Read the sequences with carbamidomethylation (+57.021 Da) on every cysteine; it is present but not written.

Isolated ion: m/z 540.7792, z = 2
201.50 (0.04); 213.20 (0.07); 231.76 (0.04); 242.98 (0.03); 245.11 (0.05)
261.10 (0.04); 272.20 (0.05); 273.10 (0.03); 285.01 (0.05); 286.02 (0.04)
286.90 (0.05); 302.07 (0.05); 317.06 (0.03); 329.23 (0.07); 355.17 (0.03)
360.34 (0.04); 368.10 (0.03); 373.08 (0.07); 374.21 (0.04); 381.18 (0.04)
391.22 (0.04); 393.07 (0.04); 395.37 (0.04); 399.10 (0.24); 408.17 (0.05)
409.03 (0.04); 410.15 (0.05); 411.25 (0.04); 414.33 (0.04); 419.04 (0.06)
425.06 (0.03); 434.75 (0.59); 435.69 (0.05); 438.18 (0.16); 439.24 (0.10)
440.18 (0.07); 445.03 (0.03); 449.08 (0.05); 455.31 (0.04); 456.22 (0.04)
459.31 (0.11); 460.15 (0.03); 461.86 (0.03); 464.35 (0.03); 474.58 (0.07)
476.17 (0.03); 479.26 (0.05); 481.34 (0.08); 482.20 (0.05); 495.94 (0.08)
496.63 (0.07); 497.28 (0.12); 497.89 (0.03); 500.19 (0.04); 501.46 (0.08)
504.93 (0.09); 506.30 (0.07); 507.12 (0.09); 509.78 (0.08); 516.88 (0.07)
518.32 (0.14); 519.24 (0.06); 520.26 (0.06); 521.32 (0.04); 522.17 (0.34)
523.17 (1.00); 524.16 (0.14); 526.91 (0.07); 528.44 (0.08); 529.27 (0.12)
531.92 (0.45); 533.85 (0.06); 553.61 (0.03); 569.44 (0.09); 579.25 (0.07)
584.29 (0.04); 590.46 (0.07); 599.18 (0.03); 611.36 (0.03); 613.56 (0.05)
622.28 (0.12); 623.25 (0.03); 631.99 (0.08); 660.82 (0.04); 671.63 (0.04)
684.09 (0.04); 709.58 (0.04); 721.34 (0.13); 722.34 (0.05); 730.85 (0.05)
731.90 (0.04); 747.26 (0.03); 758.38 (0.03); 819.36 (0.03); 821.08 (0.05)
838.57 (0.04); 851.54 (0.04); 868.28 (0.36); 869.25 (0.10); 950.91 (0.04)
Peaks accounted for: 507.12 is y4, 622.28 is y5 +D, 868.28 is y7 +FV, 434.75 is y7(2+), 213.20 is b2 +LV, 459.31 is b4 +FV, 721.34 is y6 or b6, 531.92 is precursor-18(2+), 460.15 is b4 isotope, 623.25 is y5 isotope, 869.25 is y7 isotope
Peptide call: LVFVDM[Oxidation]QGR
Certainty: secure
Competing matches: n/a
Modifications: oxidation on M6 | Chemical formula: C47H77N13O14S | Explained intensity: 25% | Precursor neutral mass: 1079.544 Da | Order taken from the database: L1-V2, F3-V4, M6-R9

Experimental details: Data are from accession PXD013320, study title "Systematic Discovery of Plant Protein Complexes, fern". Source species: Ceratopteris richardii. Experimental condition: run type: fraction series; material: frond extract; extract: native extract, size exclusion chromatography. The proteins underwent trypsin digestion. Acquired on Orbitrap Fusion. Low-resolution MS/MS; allow 0.5 m/z on fragment masses.